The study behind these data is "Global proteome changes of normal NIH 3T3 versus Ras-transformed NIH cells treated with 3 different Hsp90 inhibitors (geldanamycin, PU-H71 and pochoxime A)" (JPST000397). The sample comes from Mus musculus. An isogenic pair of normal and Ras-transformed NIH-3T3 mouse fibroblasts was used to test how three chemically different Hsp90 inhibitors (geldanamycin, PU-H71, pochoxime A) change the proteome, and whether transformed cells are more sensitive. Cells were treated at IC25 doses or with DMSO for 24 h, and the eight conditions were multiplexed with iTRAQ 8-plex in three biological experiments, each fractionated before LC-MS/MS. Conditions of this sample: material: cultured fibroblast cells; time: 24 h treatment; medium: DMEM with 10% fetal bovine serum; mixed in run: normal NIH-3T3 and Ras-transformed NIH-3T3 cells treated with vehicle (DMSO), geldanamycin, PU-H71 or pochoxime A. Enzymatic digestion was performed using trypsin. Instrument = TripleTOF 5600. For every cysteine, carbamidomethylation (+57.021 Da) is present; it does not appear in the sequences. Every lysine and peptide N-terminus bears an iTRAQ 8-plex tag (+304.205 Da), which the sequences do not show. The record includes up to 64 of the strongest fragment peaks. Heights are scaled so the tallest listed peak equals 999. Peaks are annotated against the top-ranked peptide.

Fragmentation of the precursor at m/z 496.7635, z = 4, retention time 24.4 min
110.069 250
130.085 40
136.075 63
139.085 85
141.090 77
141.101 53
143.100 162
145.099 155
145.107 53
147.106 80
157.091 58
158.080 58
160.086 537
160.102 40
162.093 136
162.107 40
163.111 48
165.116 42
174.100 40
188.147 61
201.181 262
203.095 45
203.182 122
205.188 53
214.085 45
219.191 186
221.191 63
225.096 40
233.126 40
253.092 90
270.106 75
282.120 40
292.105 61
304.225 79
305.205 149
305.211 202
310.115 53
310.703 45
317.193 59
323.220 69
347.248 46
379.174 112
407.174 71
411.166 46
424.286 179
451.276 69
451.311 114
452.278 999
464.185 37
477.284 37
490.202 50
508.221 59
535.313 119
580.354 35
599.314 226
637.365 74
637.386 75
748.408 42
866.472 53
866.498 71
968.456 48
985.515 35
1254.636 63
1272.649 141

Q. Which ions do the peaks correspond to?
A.
| m/z | ion |
|---|---|
| 451.311 | y_1 +K |
| 580.354 | y_2 +E |
| 637.386 | y_3 +G |
| 866.498 | y_5 +TQ |
| 1272.649 | y_9 |
| 452.278 | b_1 +F |
| 599.314 | b_2 +M[Oxidation] |
| 866.472 | b_5 +LPG |
| 748.408 | y_4-NH3 |
| 1254.636 | y_9-H2O |
| 535.313 | b_2-CH4SO |
| 424.286 | a_1 |
| 270.106 | internal PGD |
| 310.115 | internal GDH |
| 110.069 | imm. H |
| 305.211 | whole tag |

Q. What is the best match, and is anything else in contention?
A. FM[Oxidation]LPGDHTQGEK
Certainty: 99%

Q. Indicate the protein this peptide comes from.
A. Metalloreductase STEAP3 (Steap3, Q8CI59), residues 473 to 484.

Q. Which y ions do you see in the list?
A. y1, y2, y3, y5 and y9.